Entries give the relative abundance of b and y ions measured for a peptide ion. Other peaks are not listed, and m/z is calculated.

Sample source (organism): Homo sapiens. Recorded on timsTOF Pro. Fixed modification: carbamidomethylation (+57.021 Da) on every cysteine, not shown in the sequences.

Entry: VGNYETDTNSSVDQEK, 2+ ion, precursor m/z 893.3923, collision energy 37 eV
792.373;100 = y7
271.140;98 = b3
1122.491;74 = y10
664.294;61 = b6
563.246;60 = b5
994.411;60 = b9
906.416;56 = y8
618.309;55 = y5
1007.464;48 = y9
1352.581;47 = y12
519.241;46 = y4
434.203;42 = b4
705.341;35 = y6
1515.645;23 = y13
1223.539;7 = y11

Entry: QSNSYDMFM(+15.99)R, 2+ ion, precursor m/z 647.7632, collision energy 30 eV
322.154;100 = y2
1079.428;85 = y8
715.290;72 = y5
417.173;69 = b4
1166.460;67 = y9
878.354;52 = y6
469.223;50 = y3
600.263;40 = y4
330.141;35 = b3
973.372;35 = b8
695.263;23 = b6
965.386;11 = y7

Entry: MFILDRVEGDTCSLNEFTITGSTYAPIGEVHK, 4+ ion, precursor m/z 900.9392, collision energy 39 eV
925.470;100 = y17(2+)
787.415;94 = y15(2+)
982.492;91 = y18(2+)
1121.530;89 = b19(2+)
512.283;83 = y4
390.224;82 = y7(2+)
680.349;79 = y13(2+)
392.200;76 = b3
425.743;76 = y8(2+)
762.845;75 = b13(2+)
639.313;71 = b11(2+)
279.116;70 = b2
719.329;70 = b12(2+)
284.172;69 = y2
736.891;66 = y14(2+)
1114.589;66 = y10
569.304;64 = y5
682.388;63 = y6
1082.550;59 = y20(2+)
1162.565;57 = y21(2+)
779.441;56 = y7
1039.034;55 = y19(2+)
860.949;54 = y16(2+)
502.765;52 = b8(2+)
850.478;47 = y8
1176.572;46 = b10
1258.643;45 = y12
1277.620;42 = b11
940.930;41 = b16(2+)
383.240;36 = y3
505.284;36 = b4
1437.650;34 = b12
1472.774;34 = y14
1004.523;32 = b8
819.387;28 = b14(2+)
1200.564;25 = b21(2+)
1013.541;22 = y9
1359.690;22 = y13
875.481;21 = b7
776.412;15 = b6

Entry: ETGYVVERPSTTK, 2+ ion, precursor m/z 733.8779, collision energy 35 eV
1016.573;100 = y9
451.182;92 = b4
550.251;82 = b5
818.437;69 = y7
934.463;54 = b8
689.394;38 = y6
1236.658;34 = y11
533.293;31 = y5
1219.595;25 = b11
917.505;14 = y8